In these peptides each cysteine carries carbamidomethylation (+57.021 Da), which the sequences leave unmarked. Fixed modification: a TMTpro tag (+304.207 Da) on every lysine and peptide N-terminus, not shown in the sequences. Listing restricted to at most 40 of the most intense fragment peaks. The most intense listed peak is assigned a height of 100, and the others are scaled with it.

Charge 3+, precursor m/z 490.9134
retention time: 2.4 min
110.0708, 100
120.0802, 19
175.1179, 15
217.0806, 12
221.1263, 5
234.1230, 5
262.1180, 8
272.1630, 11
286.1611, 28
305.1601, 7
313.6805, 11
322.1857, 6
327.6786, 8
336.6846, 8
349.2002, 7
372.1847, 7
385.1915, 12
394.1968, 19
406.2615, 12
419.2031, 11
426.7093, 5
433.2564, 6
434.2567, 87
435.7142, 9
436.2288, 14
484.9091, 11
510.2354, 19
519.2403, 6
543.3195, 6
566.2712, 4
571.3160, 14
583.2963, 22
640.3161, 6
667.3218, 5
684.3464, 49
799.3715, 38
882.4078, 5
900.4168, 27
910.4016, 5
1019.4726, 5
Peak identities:
175.1179 y1
322.1857 y2
436.2288 y3
583.2963 y4
684.3464 y5
799.3715 y6
900.4168 y7
519.2403 y8(2+)
434.2567 b1
571.3160 b2
286.1611 b2(2+)
336.6846 b3(2+)
394.1968 b4(2+)
305.1601 y2-NH3
419.2031 y3-NH3
566.2712 y4-NH3
667.3218 y5-NH3
882.4078 y7-H2O
1019.4726 y8-H2O
510.2354 y8-H2O(2+)
327.6786 b3-H2O(2+)
385.1915 b4-H2O(2+)
435.7142 b5-H2O(2+)
406.2615 a1
543.3195 a2
484.9091 precursor-H2O(3+)
217.0806 internal TD
234.1230 internal FN-CO
262.1180 internal FN
110.0708 Imm-H
120.0802 Imm-F
Proposed peptides: {"EHTDTFNFR": "99%"}
Monoisotopic mass: 1469.7224 Da
Precursor mass error: -2.7 ppm
Matched intensity: 90%
Bonds covered: 8 of 8
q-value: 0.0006
Measured neutral mass: 1469.718 Da
Order not shown by the fragments: none

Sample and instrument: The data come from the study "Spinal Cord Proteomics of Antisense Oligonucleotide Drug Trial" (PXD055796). Source organism: Homo sapiens. Recorded for this sample: run type: fraction series; material: spinal cord tissue; extract: high-pH reversed-phase peptide fraction; fraction: 55. Digestion of the proteins employed trypsin. Tandem mass spectra were obtained on Orbitrap Astral by means of HCD fragmentation.